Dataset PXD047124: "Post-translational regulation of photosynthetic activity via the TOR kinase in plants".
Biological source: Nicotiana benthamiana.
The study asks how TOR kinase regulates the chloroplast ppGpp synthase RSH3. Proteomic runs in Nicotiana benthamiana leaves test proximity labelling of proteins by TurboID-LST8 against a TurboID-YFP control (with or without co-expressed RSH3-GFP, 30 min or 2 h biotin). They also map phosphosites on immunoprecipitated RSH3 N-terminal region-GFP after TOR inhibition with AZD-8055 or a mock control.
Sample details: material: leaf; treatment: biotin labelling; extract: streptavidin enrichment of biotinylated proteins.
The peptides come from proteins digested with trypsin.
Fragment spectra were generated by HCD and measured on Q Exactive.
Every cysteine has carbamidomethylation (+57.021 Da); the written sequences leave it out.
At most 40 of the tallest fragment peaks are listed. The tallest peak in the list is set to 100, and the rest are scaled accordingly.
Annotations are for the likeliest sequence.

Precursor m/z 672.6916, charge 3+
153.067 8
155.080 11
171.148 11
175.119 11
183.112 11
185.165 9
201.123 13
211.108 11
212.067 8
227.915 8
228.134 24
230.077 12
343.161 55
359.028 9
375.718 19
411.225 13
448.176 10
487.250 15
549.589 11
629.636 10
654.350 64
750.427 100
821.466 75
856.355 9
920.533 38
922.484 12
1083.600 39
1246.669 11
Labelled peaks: y1 +R = 175.12, y6 = 750.43, y6²⁺ = 375.72, y7 +A = 821.47, y8 +V = 920.53, y9 +Y = 1083.60, y10 +Y = 1246.67, b2 +LN = 228.13, b3 +D = 343.16, b2-NH3 = 211.11, internal ND = 230.08
Potential peptides:
  LNDIVGSAYYVAPEVLHR (90%)
PTMs: none | Elemental formula: C92H142N24O27 | Theoretical neutral mass: 2015.0476 Da | Mass error: +2.6 ppm | Explained intensity: 63% | Bonds covered: 8 of 17 | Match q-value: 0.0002 | Observed mass: 2015.053 Da | Order not shown by the fragments: L1-N2, I4-A8, P13-H17